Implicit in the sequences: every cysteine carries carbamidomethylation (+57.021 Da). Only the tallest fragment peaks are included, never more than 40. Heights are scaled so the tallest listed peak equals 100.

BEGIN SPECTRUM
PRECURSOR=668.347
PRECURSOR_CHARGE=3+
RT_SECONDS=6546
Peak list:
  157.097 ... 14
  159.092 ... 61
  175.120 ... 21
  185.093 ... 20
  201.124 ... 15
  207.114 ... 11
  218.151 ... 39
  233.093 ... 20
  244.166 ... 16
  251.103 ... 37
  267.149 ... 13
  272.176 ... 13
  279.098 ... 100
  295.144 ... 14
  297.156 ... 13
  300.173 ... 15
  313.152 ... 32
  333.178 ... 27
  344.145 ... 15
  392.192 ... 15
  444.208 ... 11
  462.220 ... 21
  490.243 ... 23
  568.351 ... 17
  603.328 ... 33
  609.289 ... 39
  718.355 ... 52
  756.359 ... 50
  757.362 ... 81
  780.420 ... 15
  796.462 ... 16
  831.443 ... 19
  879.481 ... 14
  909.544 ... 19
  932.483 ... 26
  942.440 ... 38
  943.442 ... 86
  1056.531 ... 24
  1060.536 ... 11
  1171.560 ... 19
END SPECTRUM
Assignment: LGVPAQETFQTIDLWER
Probability correct: 0.90
Other possibilities: nothing close
Calculated monoisotopic mass: 2002.0160 Da
Bonds covered: 6 of 16
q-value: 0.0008
From protein: Calponin-homology (CH) domain-containing protein (101735683, A0A8R2AJV9)
Residues: 100-116
Observed mass: 2002.019 Da
Ion assignments: 159.092 (immonium W) | 718.355 (y_5) | 603.328 (y_4) | 932.483 (y_7) | 490.243 (y_3) | 175.120 (y_1) | 831.443 (y_6) | 297.156 (internal-PAQ)

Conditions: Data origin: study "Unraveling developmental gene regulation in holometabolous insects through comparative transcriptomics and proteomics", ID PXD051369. Organism(s): Bombyx mori. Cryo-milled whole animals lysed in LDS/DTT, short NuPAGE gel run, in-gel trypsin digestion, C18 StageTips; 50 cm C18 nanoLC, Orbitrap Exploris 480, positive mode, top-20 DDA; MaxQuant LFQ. Conditions of this sample: material: whole animal; time: pupa, day 3 post-pupation; stage: pupa. The sample was digested using trypsin. Run on Orbitrap Exploris 480, fragmented with HCD.